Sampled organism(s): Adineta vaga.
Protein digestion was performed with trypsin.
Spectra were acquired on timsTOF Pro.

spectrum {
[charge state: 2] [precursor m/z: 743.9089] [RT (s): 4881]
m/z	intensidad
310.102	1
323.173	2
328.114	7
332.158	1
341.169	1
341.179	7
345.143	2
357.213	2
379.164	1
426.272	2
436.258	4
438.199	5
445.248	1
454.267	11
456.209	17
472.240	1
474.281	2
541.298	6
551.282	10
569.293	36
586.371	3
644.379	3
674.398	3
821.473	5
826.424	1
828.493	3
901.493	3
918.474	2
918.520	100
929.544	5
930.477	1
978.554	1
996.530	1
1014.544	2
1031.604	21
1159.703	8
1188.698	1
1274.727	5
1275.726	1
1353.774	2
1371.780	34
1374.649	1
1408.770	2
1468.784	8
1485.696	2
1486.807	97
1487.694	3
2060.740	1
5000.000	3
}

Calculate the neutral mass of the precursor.
Computed: 1485.803 Da. Method: (m/z − 1.00728) × 2.

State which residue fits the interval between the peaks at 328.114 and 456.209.
A gap of 128.095 fits lysine (K), residue mass 128.095.

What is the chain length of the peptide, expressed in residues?
Its length is 12 residues.

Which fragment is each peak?
474.281 = y(3), 674.398 = y(5), 821.473 = y(6), 918.520 = y(7), 1031.604 = y(8), 1159.703 = y(9), 1274.727 = y(10), 1371.780 = y(11), 328.114 = b(3), 456.209 = b(4), 569.293 = b(5), 901.493 = y(7)-NH3, 1353.774 = y(11)-H2O, 310.102 = b(3)-H2O, 438.199 = b(4)-H2O, 551.282 = b(5)-H2O, 541.298 = a(5), 1486.807 = p, 332.158 = int(PFS), 341.179 = int(PDK), 357.213 = int(DKL), 445.248 = int(LPFS), 454.267 = int(PDKL), 1275.726 = y(10) iso1

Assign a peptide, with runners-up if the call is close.
DPDKLPFSIIWR
Estimated confidence: 0.99
Not ruled out: none in contention